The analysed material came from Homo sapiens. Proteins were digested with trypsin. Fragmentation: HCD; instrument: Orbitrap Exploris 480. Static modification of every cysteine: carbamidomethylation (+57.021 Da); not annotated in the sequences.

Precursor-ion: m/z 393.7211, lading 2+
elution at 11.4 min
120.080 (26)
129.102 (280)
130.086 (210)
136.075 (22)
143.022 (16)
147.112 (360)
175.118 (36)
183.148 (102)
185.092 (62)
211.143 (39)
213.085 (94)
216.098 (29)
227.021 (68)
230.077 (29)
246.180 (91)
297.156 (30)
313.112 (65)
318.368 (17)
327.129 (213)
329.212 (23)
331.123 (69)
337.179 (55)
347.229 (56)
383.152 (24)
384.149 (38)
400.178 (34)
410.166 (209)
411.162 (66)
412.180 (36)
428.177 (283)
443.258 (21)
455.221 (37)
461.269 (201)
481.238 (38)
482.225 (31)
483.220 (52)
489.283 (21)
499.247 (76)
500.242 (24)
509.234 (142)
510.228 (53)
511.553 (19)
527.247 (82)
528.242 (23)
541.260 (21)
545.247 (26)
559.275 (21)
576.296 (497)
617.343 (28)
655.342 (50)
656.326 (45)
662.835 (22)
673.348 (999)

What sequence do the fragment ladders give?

Precursor m/z 393.7211, charge 2+, neutral mass 785.428 Da.

From a start of water plus a proton (19.018), the y ions read from the C-terminal end:
y1 147.112: +128.094 = K
y2 246.180: +99.068 = V
y3 347.229: +101.049 = T
y4 461.269: +114.040 = N
y5 576.296: +115.027 = D
y6 673.348: +97.052 = P
Delta (MH+ - last y): 113.09 = L/I

Reading the b ions from the N-terminus, with a proton (1.007) as the start:
b2 211.143: +210.136 = a gap that could be L/I + P
b(n) 541.260: +330.117 = a gap that this step does not resolve
How far from the last b ion to MH+ minus water? 227.16 = a gap that could be K + V

The peptide matched here is LPDNTVK; its mass is calculated as 785.428 Da. The masses do not tell L from I, so that choice is not read from the ladders.

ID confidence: 99%
Matched peaks:
ion	m/z
y1-H2O	129.102
y1-NH3	130.086
y1	147.112
a2	183.148
internal PD-CO	185.092
b2	211.143
internal PD	213.085
internal NT	216.098
internal DN	230.077
y2	246.180
internal DNT-H2O	313.112
internal PDN	327.129
internal DNT	331.123
y6++	337.179
y3	347.229
internal PDNT	428.177
y4-H2O	443.258
y4	461.269
internal PDNTV	527.247
b5	541.260
y5-NH3	559.275
y5	576.296
y6-H2O	655.342
y6-NH3	656.326
y6	673.348